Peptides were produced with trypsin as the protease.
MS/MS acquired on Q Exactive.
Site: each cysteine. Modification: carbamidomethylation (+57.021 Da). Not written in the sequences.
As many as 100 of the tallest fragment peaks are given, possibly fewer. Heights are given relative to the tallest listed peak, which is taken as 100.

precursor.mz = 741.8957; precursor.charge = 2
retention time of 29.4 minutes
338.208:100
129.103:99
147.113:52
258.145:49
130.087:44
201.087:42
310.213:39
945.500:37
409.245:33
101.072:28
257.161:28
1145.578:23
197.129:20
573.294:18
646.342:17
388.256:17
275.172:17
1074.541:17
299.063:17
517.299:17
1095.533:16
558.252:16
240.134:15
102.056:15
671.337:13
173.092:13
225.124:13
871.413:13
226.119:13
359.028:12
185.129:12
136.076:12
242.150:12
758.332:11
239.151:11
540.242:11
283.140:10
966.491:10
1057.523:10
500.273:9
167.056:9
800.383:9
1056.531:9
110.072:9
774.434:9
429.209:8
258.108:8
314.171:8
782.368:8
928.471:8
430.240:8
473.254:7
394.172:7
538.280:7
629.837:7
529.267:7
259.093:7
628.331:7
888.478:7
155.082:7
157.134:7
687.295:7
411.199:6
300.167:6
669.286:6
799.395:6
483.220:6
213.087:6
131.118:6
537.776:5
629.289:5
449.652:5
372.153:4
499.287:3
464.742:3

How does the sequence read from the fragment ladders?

The precursor appears at m/z 741.8957 with charge 2+; its neutral mass is 1481.777 Da.

y ladder, starting at 19.018 for water plus a proton, read from the C-terminus:
y1 147.113: +128.095 = K
y2 275.172: +128.059 = Q
y3 388.256: +113.084 = L/I
y4 517.299: +129.043 = E
y5 646.342: +129.043 = E
y6 774.434: +128.092 = K
y7 888.478: +114.044 = N
y8 945.500: +57.022 = G
y9 1074.541: +129.041 = E
y10 1145.578: +71.037 = A
Subtracting the last y ion from MH+: 337.21 = an unresolved gap

b series, N-terminal end first, starting from the mass of a proton (1.007):
b 225.124: +224.117 = an unresolved gap
b 338.208: +113.084 = L/I
b 409.245: +71.037 = A
b 966.491: +557.246 = an unresolved gap
b 1095.533: +129.042 = E
Remaining mass between the last b ion and MH+ - H2O: 369.24 = an unresolved gap

Combined: [224.117]LAEGNKEELQK. These steps give only the mass of each gap. L = Leu or Ile.

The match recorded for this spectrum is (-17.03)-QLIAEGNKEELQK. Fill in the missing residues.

224.117 = (-17.03)-QL (calculated 224.116)
Peptide mass: 1481.773 Da (calculated).

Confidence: 99%
Peaks accounted for:
| m/z | ion |
|---|---|
| 147.11 | y_1 |
| 275.17 | y_2 |
| 388.26 | y_3 |
| 517.30 | y_4 |
| 646.34 | y_5 |
| 774.43 | y_6 |
| 888.48 | y_7 |
| 945.50 | y_8 |
| 473.25 | y_8++ |
| 1074.54 | y_9 |
| 537.78 | y_9++ |
| 1145.58 | y_10 |
| 573.29 | y_10++ |
| 629.84 | y_11++ |
| 225.12 | b_2 |
| 338.21 | b_3 |
| 409.25 | b_4 |
| 966.49 | b_9 |
| 1095.53 | b_10 |
| 129.10 | y_1-H2O |
| 130.09 | y_1-NH3 |
| 257.16 | y_2-H2O |
| 258.15 | y_2-NH3 |
| 499.29 | y_4-H2O |
| 500.27 | y_4-NH3 |
| 628.33 | y_5-H2O |
| 928.47 | y_8-NH3 |
| 464.74 | y_8-NH3++ |
| 1056.53 | y_9-H2O |
| 1057.52 | y_9-NH3 |
| 529.27 | y_9-NH3++ |
| 197.13 | a_2 |
| 310.21 | a_3 |
| 157.13 | int. IA-CO |
| 173.09 | int. AE-CO |
| 185.13 | int. IA |
| 201.09 | int. AE |
| 242.15 | int. LQ |
| 258.11 | int. AEG |
| 259.09 | int. EE |
| 300.17 | int. GNK |
| 314.17 | int. IAE |
| 372.15 | int. AEGN |
| 429.21 | int. EGNK |
| 101.07 | Q immonium |
| 102.06 | E immonium |